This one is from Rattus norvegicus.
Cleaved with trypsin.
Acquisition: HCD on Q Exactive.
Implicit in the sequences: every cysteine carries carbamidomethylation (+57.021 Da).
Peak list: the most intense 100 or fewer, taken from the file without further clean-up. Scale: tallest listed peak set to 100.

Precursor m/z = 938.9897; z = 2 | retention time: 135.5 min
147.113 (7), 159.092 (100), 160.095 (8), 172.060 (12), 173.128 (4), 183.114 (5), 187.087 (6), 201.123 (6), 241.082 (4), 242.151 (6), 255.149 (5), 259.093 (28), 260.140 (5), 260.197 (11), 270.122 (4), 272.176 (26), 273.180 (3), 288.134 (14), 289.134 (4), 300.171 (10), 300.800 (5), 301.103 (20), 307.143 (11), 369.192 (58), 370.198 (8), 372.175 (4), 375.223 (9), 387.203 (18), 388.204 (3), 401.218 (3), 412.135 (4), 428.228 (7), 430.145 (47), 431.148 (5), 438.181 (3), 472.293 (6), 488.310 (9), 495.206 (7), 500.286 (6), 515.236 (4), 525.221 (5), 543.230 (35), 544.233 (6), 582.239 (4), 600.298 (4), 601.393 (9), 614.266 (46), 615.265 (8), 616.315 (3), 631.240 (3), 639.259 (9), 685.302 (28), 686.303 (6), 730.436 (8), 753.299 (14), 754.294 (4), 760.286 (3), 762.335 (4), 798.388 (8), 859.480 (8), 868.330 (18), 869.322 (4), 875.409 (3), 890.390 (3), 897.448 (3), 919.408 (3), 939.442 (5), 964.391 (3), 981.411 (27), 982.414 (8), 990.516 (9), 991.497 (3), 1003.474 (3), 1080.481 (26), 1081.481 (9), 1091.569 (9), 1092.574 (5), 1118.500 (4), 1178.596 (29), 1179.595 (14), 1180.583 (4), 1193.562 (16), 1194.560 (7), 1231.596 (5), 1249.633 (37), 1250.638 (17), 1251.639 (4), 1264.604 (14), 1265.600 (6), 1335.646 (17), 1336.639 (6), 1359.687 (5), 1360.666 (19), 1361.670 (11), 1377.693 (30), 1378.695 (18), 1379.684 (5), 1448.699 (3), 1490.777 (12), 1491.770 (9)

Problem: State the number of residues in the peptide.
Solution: A total of 16 residues.

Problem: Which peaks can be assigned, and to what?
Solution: 147.11 y1+ +K, 260.20 y2+ +L, 375.22 y3+ +D, 488.31 y4+ +L, 601.39 y5+ +L, 730.44 y6+ +E, 859.48 y7+ +E, 990.52 y8+ +M, 1091.57 y9+ +T, 1178.60 y10+ +S, 1249.63 y11+ +A, 1377.69 y12+ +Q, 1490.78 y13+ +I, 201.12 b2+ +VT, 387.20 b3+ +W, 500.29 b4+ +I, 616.32 y11-H2O++, 1359.69 y12-H2O+, 1360.67 y12-NH3+, 183.11 b2-H2O+, 369.19 b3-H2O+, 173.13 a2+, 472.29 a4+, 241.08 internal-EE-H2O, 242.15 internal-IQ, 259.09 internal-EE, 260.14 internal-TW-CO, 270.12 internal-TW-H2O, 272.18 internal-WI-CO, 288.13 internal-TW, 300.17 internal-WI, 372.18 internal-EEL, 401.22 internal-TWI, 428.23 internal-WIQ, 159.09 Imm-W, 160.10 Imm-W isotope, 273.18 internal-WI-CO isotope, 370.20 b3-H2O+ isotope, 388.20 b3+ isotope, 1092.57 y9+ isotope, 1179.60 y10+ isotope, 1250.64 y11+ isotope, 1251.64 y11+ 2nd isotope, 1361.67 y12-NH3+ isotope, 1378.70 y12+ isotope, 1491.77 y13+ isotope

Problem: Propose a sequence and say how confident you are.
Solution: VTWIQASTMEELLDLK
Match probability: 0.99

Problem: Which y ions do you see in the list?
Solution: y1, y2, y3, y4, y5, y6, y7, y8, y9, y10, y11, y12 and y13.

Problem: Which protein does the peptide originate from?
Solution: Xanthine dehydrogenase/oxidase (Xdh, P22985), residues 233 to 248.